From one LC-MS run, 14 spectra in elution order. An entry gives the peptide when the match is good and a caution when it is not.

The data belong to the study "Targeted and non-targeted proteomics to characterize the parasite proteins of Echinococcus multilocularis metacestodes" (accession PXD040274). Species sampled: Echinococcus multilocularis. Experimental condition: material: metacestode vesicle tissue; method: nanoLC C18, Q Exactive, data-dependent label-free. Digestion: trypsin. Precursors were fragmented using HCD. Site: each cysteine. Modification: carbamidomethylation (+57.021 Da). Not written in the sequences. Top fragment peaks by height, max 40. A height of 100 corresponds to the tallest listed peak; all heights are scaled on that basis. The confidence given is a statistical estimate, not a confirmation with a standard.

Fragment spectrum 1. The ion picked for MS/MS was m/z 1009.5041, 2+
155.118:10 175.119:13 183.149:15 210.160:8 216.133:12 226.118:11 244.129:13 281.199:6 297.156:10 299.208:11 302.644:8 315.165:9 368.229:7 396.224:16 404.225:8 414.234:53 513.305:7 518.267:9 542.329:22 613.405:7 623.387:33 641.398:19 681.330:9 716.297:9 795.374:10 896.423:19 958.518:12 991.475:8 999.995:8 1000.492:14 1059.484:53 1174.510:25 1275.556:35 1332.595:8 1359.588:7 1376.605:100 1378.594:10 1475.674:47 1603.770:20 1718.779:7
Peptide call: KVADKVTTDYTNYNTQR via the M+1 peak, probability 99%
Modified residues: none | Bond coverage: 13 of 16 | Species: Echinococcus multilocularis
Peaks accounted for:
1376.605,y11+
1059.484,y8+
414.234,b4+
1475.674,y12+
1275.556,y10+
623.387,b6-H2O+
1174.510,y9+
542.329,b5+
1603.770,y13+
896.423,y7+
641.398,b6+
396.224,b4-H2O+
1000.492,precursor-NH3++
175.119,y1+
244.129,internal-DK
216.133,internal-DK-CO
958.518,b9+
299.208,b3+
795.374,y6+
518.267,y4+
315.165,internal-ADK
681.330,y5+
999.995,precursor-H2O++
210.160,b2-H2O+
404.225,y3+
1359.588,y11-NH3+
613.405,a6+
281.199,b3-H2O+

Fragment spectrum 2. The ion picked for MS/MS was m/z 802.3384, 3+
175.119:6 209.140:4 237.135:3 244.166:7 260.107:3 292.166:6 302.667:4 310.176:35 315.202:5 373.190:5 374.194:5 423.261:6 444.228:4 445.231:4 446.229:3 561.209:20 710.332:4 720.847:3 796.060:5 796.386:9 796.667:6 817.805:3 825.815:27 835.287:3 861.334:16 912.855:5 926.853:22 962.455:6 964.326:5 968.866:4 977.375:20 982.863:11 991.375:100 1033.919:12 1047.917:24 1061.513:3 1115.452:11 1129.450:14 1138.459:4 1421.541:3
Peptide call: RECDCNESQAREDAMEIYK via the M+1 peak, probability 99%
Modified residues: only the fixed ones | Bond coverage: 9 of 18 | Species: Echinococcus multilocularis
Peaks accounted for:
991.375,b16++
310.176,y2+
825.815,b13++
1047.917,b17++
926.853,b15++
561.209,b4+
861.334,b14++
1129.450,b18++
982.863,b16-NH3++
1115.452,y18-H2O++
292.166,y2-H2O+
423.261,y3+
964.326,b7+
720.847,y12++
835.287,b6+

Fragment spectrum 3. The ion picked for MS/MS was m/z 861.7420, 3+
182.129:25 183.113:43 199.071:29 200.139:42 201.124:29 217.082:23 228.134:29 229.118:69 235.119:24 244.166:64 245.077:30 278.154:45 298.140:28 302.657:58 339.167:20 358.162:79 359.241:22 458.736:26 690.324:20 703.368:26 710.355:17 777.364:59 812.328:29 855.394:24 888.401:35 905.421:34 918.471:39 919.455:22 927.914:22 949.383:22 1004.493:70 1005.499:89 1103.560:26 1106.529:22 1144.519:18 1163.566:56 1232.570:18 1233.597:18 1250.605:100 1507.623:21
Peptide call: ESVEESKTQQEGFVVQSEDTTPK via the M+1 peak, probability 85%
Modified residues: none | Bond coverage: 7 of 22 | Species: Echinococcus multilocularis
Peaks accounted for:
1005.499,y9+ iso1
358.162,internal-VEE
1004.493,y9+
244.166,y2+
777.364,y7+
888.401,y8-NH3+
905.421,y8+
199.071,b2-H2O+
298.140,b3-H2O+
1103.560,y10+
855.394,precursor-H2O+++
217.082,b2+
690.324,y6+
1233.597,y11-NH3+

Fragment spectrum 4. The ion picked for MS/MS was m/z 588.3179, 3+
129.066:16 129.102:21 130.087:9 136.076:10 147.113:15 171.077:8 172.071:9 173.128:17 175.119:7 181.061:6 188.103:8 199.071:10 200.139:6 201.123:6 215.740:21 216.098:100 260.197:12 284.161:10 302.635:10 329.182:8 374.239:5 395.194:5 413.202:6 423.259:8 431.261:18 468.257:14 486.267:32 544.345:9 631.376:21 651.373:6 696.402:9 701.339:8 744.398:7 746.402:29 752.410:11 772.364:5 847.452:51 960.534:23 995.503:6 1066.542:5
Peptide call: KQAGTPLADQTDIYLK via the M+1 peak, probability 99%
Modified residues: none | Bond coverage: 8 of 15
Peaks accounted for:
486.267,b5+
129.102,y1-H2O+
147.113,y1+
468.257,b5-H2O+
260.197,y2+
752.410,y6+
136.076,Imm-Y
130.087,y1-NH3+
696.402,b7+
423.259,y3+
744.398,y14-H2O++
651.373,y5+
995.503,y8+
1066.542,y9+

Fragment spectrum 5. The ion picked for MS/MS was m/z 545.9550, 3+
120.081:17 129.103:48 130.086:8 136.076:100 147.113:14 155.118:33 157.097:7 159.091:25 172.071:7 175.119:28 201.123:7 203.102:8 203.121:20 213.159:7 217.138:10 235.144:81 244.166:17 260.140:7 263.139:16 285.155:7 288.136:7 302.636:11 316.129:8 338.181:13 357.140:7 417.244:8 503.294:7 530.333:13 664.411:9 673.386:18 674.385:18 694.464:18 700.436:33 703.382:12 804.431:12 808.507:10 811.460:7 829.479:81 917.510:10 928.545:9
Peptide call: VMDTSALTIAEMKPK via the M+1 peak, probability 90%
Modified residues: none | Bond coverage: 4 of 14 | Species: Echinococcus multilocularis
Peaks accounted for:
129.103,y1-H2O+
203.121,a2+
244.166,y2+
147.113,y1+
703.382,y6+
917.510,y8+
130.086,y1-NH3+

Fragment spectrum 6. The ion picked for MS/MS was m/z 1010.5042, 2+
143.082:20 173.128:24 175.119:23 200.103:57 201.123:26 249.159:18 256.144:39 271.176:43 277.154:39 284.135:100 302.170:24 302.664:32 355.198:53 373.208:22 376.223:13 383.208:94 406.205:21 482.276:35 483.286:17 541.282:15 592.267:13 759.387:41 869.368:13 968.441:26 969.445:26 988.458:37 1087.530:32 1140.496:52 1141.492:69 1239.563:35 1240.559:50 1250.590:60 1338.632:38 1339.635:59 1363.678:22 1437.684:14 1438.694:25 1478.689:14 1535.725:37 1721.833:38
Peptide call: AAGVPWVVVGDVNYGEGSSR via the M+1 peak, probability 99%
Modified residues: none | Bond coverage: 11 of 19 | Species: Echinococcus multilocularis
Peaks accounted for:
383.208,internal-VPW
1141.492,y11+ iso1
1339.635,y13+ iso1
200.103,b3+
1140.496,y11+
1240.559,y12+ iso1
1338.632,y13+
1239.563,y12+
482.276,internal-VPWV
969.445,y9+ iso1
968.441,y9+
1438.694,y14+ iso1
175.119,y1+
406.205,y4+
143.082,b2+
1437.684,y14+
592.267,y6+
869.368,y8+

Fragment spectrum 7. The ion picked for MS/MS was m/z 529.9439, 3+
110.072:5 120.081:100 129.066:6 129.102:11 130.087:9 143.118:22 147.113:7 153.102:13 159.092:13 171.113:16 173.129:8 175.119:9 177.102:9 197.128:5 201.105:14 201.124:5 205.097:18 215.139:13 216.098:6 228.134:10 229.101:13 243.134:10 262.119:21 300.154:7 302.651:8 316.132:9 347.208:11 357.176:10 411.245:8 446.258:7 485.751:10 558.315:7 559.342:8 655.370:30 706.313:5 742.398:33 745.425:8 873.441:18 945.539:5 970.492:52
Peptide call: FGGIEIPMSPFHVR via the M+1 peak, probability 99%
Modified residues: none | Bond coverage: 9 of 13 | Species: Echinococcus multilocularis
Peaks accounted for:
120.081,Imm-F
970.492,y8+
742.398,y6+
655.370,y5+
143.118,internal-GI-CO
262.119,b3+
205.097,b2+
873.441,y7+
171.113,internal-GI
201.105,internal-PM-CO
229.101,internal-PM
215.139,internal-IE-CO
228.134,internal-GGI
357.176,internal-GGIE
243.134,internal-IE
485.751,y8++
177.102,a2+
175.119,y1+
316.132,internal-PMS
411.245,y3+
300.154,internal-GIE
558.315,y4+
110.072,Imm-H

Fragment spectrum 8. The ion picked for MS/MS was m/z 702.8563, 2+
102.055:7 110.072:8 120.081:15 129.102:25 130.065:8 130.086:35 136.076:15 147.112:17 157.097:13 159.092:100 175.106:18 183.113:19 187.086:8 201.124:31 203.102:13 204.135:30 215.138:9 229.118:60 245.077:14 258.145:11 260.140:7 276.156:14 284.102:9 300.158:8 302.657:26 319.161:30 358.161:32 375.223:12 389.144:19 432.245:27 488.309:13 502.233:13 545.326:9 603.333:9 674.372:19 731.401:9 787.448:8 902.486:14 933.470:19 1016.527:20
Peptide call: LDELSDWIIDGK via the M+1 peak, probability 99%
Modified residues: none | Bond coverage: 9 of 11 | Species: Echinococcus multilocularis
Peaks accounted for:
159.092,Imm-W
229.118,b2+
130.086,y1-NH3+
358.161,b3+
201.124,a2+
319.161,y3+
204.135,y2+
432.245,y4+
129.102,y1-H2O+
389.144,internal-SDW
933.470,y8+
147.112,y1+
245.077,internal-DE
731.401,y6+
545.326,y5+
102.055,Imm-E

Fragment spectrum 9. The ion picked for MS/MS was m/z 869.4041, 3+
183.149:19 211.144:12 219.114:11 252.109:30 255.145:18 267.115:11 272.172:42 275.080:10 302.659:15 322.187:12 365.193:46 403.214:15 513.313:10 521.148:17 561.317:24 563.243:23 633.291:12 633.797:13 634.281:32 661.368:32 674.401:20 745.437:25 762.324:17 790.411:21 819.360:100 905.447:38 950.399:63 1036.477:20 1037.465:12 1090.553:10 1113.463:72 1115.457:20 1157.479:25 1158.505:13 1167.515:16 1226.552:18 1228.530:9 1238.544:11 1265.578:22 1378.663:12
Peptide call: NHLPVLACNMDLLYMGQACMPR via the M+2 peak, probability 99%
Modified residues: only the fixed ones | Bond coverage: 14 of 21 | Species: Echinococcus multilocularis
Peaks accounted for:
819.360,y7+
1113.463,y9+
950.399,y8+
365.193,b3+
272.172,y2+
634.281,y5+
252.109,b2+
745.437,b7+
561.317,b5+
563.243,y4+
1265.578,b11+
674.401,b6+
183.149,internal-LP-CO
255.145,y2-NH3+
1226.552,y10+
521.148,internal-CNMD
403.214,y3+
1158.505,b20-NH3++
633.797,b11++ iso1
633.291,b11++
1378.663,b12+
211.144,internal-LP
275.080,internal-CN

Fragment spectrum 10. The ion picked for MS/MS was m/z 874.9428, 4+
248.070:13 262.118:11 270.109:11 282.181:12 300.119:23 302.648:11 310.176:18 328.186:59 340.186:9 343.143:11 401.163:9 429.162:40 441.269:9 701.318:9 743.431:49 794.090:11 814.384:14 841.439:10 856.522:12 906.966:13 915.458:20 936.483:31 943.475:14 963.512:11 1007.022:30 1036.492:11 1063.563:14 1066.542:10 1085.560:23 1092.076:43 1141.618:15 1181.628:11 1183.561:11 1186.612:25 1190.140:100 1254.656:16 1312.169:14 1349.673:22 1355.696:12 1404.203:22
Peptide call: EVVISCPSDEPVGLSLMSLRPTLLSPAHSCSR via the M+2 peak, probability 90%
Modified residues: only the fixed ones | Bond coverage: 15 of 31 | Species: Echinococcus multilocularis
Peaks accounted for:
1190.140,y22++
328.186,b3+
1092.076,y20++
429.162,internal-PSDE
936.483,y26+++
1007.022,y18++
300.119,internal-PSD
1085.560,b20++
1404.203,y26++
310.176,b3-H2O+
1254.656,y23++
1141.618,y21++
1063.563,y19++
1312.169,y24++
906.966,y16++
248.070,internal-SC
1355.696,y25++
963.512,y17++
1181.628,y22-NH3++
841.439,y15++
441.269,b4+

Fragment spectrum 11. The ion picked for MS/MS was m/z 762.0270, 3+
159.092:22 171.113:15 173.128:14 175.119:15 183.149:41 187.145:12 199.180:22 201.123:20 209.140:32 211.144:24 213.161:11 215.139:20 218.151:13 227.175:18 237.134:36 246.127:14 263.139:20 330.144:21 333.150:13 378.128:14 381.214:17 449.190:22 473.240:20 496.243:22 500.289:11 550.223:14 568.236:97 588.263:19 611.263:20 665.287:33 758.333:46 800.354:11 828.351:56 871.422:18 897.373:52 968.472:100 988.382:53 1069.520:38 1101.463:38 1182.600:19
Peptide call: HVSEDPYCILTPIFDDYAK via the M+1 peak, probability 99%
Modified residues: only the fixed ones | Bond coverage: 14 of 18 | Species: Echinococcus multilocularis
Peaks accounted for:
968.472,y8+
568.236,b5+
828.351,b7+
988.382,b8+
758.333,y6+
183.149,internal-PI-CO
1069.520,y9+
1101.463,b9+
237.134,b2+
665.287,b6+
209.140,a2+
211.144,internal-PI
199.180,internal-IL-CO
496.243,y4+
201.123,y2-NH3+
611.263,y5+
215.139,internal-LT
473.240,internal-PIFD
1182.600,y10+
588.263,internal-PIFDD
871.422,y7+
227.175,internal-IL
381.214,y3+
550.223,b5-H2O+
378.128,internal-FDD
333.150,b6++
218.151,y2+
187.145,internal-LT-CO
800.354,a7+

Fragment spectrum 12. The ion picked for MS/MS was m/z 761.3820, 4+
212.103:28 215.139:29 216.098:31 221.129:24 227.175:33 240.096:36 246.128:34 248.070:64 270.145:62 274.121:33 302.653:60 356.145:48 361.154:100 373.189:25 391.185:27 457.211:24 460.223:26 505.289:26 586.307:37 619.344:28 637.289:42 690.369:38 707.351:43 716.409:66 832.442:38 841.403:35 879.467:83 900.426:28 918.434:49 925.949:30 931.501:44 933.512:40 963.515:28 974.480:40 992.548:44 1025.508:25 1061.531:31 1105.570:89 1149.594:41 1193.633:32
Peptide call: no reliable match

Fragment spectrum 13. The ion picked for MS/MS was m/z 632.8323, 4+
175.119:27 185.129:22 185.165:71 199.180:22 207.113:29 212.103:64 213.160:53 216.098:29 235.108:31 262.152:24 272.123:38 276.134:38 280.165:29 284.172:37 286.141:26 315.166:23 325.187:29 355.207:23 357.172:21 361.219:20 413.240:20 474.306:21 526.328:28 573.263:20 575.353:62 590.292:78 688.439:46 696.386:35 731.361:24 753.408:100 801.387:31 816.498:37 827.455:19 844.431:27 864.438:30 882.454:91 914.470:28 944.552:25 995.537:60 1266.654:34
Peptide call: FQTNVPNIYAIGDVIEGPMLAHK via the M+1 peak, probability 99%
Modified residues: none | Bond coverage: 11 of 22 | Species: Echinococcus multilocularis
Peaks accounted for:
753.408,y7+
882.454,y8+
590.292,b5+
185.165,internal-VI-CO
212.103,internal-PN
995.537,y9+
213.160,internal-VI
276.134,b2+
272.123,internal-GDV
284.172,y2+
696.386,y6+
1266.654,y12+
801.387,b7+
235.108,internal-YA
864.438,y8-H2O+
325.187,internal-PNI
207.113,internal-YA-CO
216.098,internal-TN
914.470,b8+
286.141,internal-IGD
355.207,y3+
315.166,internal-TNV
185.129,internal-AI
573.263,b5-NH3+

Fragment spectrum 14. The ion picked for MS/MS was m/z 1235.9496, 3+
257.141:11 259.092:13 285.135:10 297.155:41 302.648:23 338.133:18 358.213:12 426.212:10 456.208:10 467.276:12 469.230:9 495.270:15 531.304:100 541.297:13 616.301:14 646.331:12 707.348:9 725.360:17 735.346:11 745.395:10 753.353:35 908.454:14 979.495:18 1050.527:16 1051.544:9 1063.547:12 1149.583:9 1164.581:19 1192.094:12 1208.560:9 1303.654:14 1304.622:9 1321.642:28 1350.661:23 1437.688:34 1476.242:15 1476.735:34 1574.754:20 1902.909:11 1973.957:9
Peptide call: EEPLFHPETGALPAQIASLQHSWNAAYVDGLWR via the M+2 peak, probability 99%
Modified residues: none | Bond coverage: 18 of 32 | Species: Echinococcus multilocularis
Peaks accounted for:
531.304,y4+
297.155,internal-PAQ
753.353,b6+
1437.688,y12+
1476.735,y27++ iso1
1321.642,b12+
1350.661,y11+
1574.754,y13+
1164.581,y10+
979.495,y8+
338.133,b3-H2O+
725.360,a6+
1050.527,y9+
1476.242,y27++
495.270,internal-PLFH
616.301,b5+
908.454,y7+
259.092,b2+
1192.094,y21++
646.331,y5+
358.213,internal-PLF
735.346,b6-H2O+
257.141,internal-FH-CO
1902.909,y16+
285.135,internal-FH
456.208,internal-PETGA
745.395,y6+
469.230,b4+
1208.560,b11+
1973.957,y17+